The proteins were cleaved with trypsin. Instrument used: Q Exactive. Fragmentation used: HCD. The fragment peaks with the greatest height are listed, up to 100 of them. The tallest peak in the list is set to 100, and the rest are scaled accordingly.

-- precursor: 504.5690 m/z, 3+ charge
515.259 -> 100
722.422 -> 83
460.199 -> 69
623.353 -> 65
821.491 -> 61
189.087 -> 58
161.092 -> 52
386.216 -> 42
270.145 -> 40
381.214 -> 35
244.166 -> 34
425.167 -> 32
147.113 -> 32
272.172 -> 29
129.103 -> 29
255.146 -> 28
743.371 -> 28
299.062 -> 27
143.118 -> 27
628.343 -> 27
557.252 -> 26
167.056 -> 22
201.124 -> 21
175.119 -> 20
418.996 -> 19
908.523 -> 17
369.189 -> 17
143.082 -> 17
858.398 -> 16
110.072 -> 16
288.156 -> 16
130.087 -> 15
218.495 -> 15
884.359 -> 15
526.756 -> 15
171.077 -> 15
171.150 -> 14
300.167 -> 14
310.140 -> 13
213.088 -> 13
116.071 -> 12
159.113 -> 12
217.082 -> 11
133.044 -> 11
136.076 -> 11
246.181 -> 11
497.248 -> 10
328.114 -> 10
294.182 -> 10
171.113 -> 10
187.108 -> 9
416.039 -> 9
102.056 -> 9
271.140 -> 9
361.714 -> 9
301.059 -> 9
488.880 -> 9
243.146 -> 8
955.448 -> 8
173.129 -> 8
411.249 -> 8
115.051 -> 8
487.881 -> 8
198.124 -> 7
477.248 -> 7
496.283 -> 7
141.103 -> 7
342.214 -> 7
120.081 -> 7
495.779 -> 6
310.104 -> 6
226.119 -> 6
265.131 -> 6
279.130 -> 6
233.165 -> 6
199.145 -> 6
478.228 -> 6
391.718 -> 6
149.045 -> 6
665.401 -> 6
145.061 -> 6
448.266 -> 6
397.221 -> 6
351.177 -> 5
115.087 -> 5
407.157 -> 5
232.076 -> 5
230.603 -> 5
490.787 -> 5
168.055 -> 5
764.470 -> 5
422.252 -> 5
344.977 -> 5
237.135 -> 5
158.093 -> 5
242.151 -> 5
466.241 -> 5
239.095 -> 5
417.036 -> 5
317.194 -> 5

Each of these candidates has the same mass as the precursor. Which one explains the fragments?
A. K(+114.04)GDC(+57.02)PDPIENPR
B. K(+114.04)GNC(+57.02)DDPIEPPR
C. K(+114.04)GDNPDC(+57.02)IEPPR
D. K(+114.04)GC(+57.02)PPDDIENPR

Answer D: K(+114.04)GC(+57.02)PPDDIENPR. Matched b and y ions: 7 for A, 3 for B, 3 for C and 16 for D.

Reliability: 99%
Peak labels:
m/z 102.056: imm. E
m/z 133.044: imm. C(cam)
m/z 158.093: y1-NH3
m/z 175.119: y1
m/z 230.603: b3^2+
m/z 255.146: y2-NH3
m/z 272.172: y2
m/z 279.130: b4^2+
m/z 300.167: b2
m/z 310.140: internal PPD
m/z 328.114: internal PDD
m/z 369.189: y3-NH3
m/z 386.216: y3
m/z 425.167: internal PPDD
m/z 460.199: b3
m/z 478.228: y8^2+
m/z 497.248: y4-H2O
m/z 515.259: y4
m/z 526.756: y9^2+
m/z 557.252: b4
m/z 628.343: y5
m/z 743.371: y6
m/z 858.398: y7
m/z 884.359: b7
m/z 955.448: y8